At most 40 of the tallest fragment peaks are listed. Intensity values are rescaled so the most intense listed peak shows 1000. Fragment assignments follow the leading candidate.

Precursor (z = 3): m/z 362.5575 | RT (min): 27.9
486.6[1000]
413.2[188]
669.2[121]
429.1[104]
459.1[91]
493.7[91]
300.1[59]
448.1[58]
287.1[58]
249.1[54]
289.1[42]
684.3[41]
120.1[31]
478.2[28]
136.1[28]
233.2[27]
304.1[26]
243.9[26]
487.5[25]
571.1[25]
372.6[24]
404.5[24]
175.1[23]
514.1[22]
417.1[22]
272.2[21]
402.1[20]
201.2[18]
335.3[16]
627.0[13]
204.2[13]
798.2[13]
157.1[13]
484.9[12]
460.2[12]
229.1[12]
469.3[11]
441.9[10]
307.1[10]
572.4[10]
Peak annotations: 175.1 (y1), 289.1 (y2), 402.1 (y3), 459.1 (y4), 669.2 (y6), 413.2 (y7^2), 486.6 (y8^2), 417.1 (b3), 514.1 (b4), 684.3 (b6), 233.2 (a2), 120.1 (imm. F), 460.2 (y4 M+1)
Likeliest peptide: LFRPIGINR
Match probability: 99%
Other possibilities: n/a
Modified residues: none | Elemental formula: C50H84N16O11 | Calculated monoisotopic mass: 1084.6505 Da | Precursor mass error: +0.1 ppm | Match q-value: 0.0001 | Order not shown by the fragments: none

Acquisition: Protease used: trypsin. Instrument: Orbitrap Fusion Lumos (fragmentation by HCD). Fragment masses are of low resolution, good to about 0.5 m/z.